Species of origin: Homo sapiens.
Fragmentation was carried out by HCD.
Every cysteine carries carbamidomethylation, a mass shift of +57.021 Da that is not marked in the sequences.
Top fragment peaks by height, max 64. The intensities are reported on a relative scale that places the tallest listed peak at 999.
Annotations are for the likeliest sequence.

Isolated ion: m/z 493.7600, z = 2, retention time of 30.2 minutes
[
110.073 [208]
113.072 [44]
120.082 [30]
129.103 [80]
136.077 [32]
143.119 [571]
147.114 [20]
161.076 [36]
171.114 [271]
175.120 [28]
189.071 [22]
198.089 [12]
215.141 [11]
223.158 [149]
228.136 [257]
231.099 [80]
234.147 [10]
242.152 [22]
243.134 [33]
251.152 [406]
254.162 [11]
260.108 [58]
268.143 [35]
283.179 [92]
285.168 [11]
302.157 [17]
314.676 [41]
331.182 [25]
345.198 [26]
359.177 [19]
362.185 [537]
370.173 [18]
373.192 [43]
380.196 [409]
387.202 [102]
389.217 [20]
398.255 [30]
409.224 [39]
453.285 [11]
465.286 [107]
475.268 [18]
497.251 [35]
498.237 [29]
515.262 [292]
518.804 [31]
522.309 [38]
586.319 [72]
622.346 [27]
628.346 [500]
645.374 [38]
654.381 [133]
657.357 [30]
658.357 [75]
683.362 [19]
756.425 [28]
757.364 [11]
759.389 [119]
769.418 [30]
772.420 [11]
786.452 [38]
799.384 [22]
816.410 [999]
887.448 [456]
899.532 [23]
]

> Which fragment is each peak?
y2 at 231.099, y3 at 387.202, y4 at 515.262, y5 at 628.346, y5++ at 314.676, y6 at 759.389, y6++ at 380.196, y7 at 816.410, y8 at 887.448, b2 at 171.114, b3 at 228.136, b4 at 359.177, b7 at 756.425, y3-NH3 at 370.173, y4-H2O at 497.251, y4-NH3 at 498.237, y7-NH3 at 799.384, a2 at 143.119, a4 at 331.182, int(GM-CO) at 161.076, int(GM) at 189.071, int(LQ) at 242.152, int(RP) at 254.162, int(AGM) at 260.108, int(QR) at 285.168, int(GML) at 302.157, int(MLQ) at 373.192, int(LQR) at 398.255

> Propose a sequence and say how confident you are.
VAGMLQRPD
Assignment confidence: confident

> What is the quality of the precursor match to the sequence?
Taking 493.7580 as the calculated m/z, the error equals +4.0 ppm.

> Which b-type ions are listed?
b2, b3, b4 and b7.